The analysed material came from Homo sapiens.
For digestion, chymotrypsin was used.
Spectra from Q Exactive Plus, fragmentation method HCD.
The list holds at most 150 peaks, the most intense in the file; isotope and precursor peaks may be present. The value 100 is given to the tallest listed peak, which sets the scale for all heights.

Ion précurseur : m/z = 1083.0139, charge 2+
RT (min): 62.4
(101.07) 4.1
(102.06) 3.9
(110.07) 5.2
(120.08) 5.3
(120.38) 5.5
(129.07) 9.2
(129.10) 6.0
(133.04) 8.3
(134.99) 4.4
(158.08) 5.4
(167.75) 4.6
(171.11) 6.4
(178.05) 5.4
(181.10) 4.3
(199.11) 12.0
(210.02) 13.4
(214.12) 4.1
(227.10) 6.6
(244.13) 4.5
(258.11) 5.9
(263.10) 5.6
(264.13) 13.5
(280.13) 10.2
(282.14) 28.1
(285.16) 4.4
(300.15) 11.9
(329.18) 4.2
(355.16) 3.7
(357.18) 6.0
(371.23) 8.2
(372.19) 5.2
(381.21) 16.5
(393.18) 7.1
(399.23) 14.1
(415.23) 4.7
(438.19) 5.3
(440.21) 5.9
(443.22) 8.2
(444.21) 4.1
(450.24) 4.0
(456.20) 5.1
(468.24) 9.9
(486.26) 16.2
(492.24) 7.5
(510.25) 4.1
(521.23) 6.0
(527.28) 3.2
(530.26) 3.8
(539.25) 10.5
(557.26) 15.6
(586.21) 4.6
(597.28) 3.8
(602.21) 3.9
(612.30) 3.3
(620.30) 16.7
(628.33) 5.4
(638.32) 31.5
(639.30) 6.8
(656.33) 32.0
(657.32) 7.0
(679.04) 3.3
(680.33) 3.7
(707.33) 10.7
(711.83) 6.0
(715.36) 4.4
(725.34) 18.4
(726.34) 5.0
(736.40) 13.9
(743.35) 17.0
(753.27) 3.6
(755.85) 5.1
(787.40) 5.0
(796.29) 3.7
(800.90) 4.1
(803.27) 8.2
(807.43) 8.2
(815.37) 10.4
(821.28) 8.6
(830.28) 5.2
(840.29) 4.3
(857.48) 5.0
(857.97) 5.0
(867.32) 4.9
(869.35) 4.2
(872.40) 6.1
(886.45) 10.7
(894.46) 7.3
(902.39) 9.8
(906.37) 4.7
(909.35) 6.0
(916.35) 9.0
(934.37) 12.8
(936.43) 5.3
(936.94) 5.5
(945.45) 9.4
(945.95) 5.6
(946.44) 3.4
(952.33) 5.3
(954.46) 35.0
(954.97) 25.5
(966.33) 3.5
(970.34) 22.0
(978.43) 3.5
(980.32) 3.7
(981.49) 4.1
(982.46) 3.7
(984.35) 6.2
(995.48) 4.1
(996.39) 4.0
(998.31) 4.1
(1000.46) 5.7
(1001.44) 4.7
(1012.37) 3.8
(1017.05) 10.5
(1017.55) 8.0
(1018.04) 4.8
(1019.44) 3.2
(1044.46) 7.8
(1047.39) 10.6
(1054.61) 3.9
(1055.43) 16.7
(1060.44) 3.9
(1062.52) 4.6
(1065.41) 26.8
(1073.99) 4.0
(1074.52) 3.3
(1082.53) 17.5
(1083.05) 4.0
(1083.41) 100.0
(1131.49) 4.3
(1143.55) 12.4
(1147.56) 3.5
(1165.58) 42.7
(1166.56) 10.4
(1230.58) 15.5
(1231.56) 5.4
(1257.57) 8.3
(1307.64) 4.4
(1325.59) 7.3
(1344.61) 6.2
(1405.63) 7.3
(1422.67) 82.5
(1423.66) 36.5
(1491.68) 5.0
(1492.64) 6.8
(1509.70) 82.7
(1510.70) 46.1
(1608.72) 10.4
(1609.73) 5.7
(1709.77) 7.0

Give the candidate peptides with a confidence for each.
{"GAEPTTVSPC(cam)PSSSAKGTAVNF": 0.99}

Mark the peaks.
y15: 1509.70
y14: 1422.67
y15 M+1: 1510.70
y12: 1165.58
y14 M+1: 1423.66
y19²⁺: 954.46
b7: 656.33
b7-H2O: 638.32
PTT-H2O internal: 282.14
y19²⁺ M+1: 954.97
b8-H2O: 725.34
b8: 743.35
PTTVS internal: 486.26
b6: 557.26
PTTV internal: 399.23
y7: 736.40
PT internal: 199.11
PTT internal: 300.15
b6-H2O: 539.25
y2: 280.13
y19-H2O²⁺: 945.45
b2: 129.07
imm. C(cam): 133.04
y8: 807.43
y13: 1325.59
y14-NH3: 1405.63
y9: 894.46
b7 M+1: 657.32
y15-NH3: 1492.64
EP internal: 227.10
AV internal: 171.11
y14²⁺: 711.83
b3: 258.11
b10: 1000.46
y2-NH3: 263.10
y19-H2O²⁺ M+1: 945.95
a7: 628.33
b5-H2O: 438.19
imm. F: 120.08
b5: 456.20
b8-H2O M+1: 726.34
y15-H2O: 1491.68
AVN internal: 285.16
a8: 715.36
PT-H2O internal: 181.10
GTAV internal: 329.18
a2: 101.07
VN internal: 214.12
y10: 981.49
prec-H2O²⁺: 1073.99
y4: 450.24
imm. E: 102.06
b4: 355.16
y12-H2O: 1147.56
y19-H2O²⁺ M+2: 946.44

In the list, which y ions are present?
y2, y4, y7, y8, y9, y10, y12, y13, y14, y15 and y19.